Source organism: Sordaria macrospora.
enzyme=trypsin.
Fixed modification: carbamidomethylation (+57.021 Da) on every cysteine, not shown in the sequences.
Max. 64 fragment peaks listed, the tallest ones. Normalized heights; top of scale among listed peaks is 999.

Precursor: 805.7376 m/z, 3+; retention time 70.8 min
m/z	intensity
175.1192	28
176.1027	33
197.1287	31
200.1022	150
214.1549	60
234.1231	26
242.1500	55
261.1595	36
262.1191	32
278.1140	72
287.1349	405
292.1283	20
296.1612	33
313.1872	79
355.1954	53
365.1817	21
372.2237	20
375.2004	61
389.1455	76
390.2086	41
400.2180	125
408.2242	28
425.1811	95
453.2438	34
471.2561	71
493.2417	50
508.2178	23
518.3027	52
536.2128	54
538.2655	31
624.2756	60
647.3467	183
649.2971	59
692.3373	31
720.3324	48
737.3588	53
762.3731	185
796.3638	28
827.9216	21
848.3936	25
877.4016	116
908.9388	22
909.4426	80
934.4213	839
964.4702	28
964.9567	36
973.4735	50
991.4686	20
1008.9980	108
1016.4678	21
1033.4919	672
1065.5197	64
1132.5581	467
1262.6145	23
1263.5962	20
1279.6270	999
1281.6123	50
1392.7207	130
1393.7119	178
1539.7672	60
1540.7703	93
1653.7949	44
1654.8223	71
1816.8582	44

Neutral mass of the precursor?
From (m/z − 1.00728) × 3 we get 2414.191 Da.

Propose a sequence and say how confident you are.
#1 SAQLAQYNFIFVVGDDEKTNR, probability 99%

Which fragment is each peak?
{"y1": 175.1192, "y3": 390.2086, "y4": 518.3027, "y5": 647.3467, "y7": 877.4016, "y8": 934.4213, "y9": 1033.4919, "y10": 1132.5581, "y11": 1279.6270, "y12": 1392.7207, "y13": 1539.7672, "y15(2+)": 908.9388, "b3": 287.1349, "b4": 400.2180, "b5": 471.2561, "b7": 762.3731, "y9-NH3": 1016.4678, "y11-NH3": 1262.6145, "y16-NH3(2+)": 964.4702, "b5-H2O": 453.2438, "a4": 372.2237, "internal AQ": 200.1022, "internal QL-CO": 214.1549, "internal NF-CO": 234.1231, "internal QL": 242.1500, "internal FI": 261.1595, "internal NF": 262.1191, "internal YN": 278.1140, "internal QY": 292.1283, "internal AQL": 313.1872, "internal NFI": 375.2004, "internal FIF": 408.2242, "internal YNF": 425.1811, "internal YNFI": 538.2655, "y12+i": 1393.7119, "y13+i": 1540.7703}

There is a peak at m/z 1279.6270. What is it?
What appears at m/z 1279.6270 is y11, namely the last 11 residues (FVVGDDEKTNR), charge 1+.

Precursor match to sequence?
The calculated value is m/z 805.7362, and the resulting error is +1.8 ppm.